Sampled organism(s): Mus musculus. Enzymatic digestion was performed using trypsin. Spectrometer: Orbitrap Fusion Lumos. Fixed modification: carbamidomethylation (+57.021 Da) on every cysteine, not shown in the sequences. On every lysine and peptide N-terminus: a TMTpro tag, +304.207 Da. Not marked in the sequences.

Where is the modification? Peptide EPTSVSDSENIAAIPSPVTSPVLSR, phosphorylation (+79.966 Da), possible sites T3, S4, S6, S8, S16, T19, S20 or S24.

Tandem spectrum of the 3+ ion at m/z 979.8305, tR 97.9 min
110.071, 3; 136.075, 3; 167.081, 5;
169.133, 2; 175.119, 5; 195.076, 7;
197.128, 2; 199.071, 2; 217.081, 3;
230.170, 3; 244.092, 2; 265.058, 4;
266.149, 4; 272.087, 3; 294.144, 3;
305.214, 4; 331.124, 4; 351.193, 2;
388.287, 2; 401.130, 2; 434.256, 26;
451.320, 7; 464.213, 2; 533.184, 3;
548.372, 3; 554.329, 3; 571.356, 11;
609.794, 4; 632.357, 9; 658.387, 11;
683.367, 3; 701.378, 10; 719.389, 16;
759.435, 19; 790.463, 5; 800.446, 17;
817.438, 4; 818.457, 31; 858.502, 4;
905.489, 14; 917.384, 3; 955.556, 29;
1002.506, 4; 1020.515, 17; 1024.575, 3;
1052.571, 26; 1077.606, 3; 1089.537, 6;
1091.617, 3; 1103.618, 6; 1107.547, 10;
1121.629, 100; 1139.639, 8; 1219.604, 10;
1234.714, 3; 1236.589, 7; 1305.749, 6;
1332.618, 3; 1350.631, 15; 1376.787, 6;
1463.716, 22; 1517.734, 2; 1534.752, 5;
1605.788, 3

It is on S16, making the peptide EPTSVSDSENIAAIPS(+79.97)PVTSPVLSR. The ion evidence from y7 at 759.435, y8 at 858.502 and y9 at 955.556 matches a modified S16 and not a modification on T19. Ion evidence (y6 at 658.387, y7 at 759.435 and y9 at 955.556) fits S16, not S20. The modification must be on S16, not on S8, to fit y11 at 1219.604, b10 at 1350.631 and b11 at 1463.716.

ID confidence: 0.99
Marked peaks: 1121.629 -> y11-H3PO4 | 818.457 -> b5 | 955.556 -> y9 | 434.256 -> b1 | 1463.716 -> b11 | 759.435 -> y7 | 1020.515 -> b7 | 800.446 -> b5-H2O | 719.389 -> b4 | 1350.631 -> b10 | 905.489 -> b6 | 571.356 -> y5 | 658.387 -> y6 | 1219.604 -> y11 | 701.378 -> b4-H2O | 1107.547 -> b8 | 632.357 -> b3 | 1236.589 -> b9 | 1089.537 -> b8-H2O | 1305.749 -> y13-H3PO4 | 1376.787 -> y14-H3PO4 | 175.119 -> y1 | 790.463 -> a5 | 1534.752 -> b12 | 858.502 -> y8 | 265.058 -> int PS(+79.97) | 1002.506 -> b7-H2O | 331.124 -> int SEN | 305.214 -> tag ion | 217.081 -> int SE | 1605.788 -> b13 | 1024.575 -> y10-H3PO4 | 554.329 -> y5-NH3 | 1234.714 -> y12-H3PO4 | 1332.618 -> b10-H2O | 199.071 -> int SE-H2O | 169.133 -> int PV-CO | 1517.734 -> b12-NH3 | 244.092 -> int EN | 197.128 -> int PV